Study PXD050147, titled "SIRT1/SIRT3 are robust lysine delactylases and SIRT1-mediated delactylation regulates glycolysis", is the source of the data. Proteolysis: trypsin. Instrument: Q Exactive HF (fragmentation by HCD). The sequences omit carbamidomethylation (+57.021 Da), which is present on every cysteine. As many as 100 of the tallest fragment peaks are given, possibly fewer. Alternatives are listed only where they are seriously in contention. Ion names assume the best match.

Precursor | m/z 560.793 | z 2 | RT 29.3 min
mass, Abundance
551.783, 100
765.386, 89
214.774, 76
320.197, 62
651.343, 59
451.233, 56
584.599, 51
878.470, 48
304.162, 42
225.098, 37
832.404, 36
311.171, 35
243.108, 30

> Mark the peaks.
y2 +ER (304.162) | y3 +F (451.233) | y4 +K(+72.02) (651.343) | y5 +N (765.386) | y6 +I (878.470) | b2 +QN (243.108) | b2-H2O (225.098) | p-H2O(2+) (551.783)

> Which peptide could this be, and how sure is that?
QNINK(+72.02)FER
Reliability: 90%

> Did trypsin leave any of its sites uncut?
No site was missed.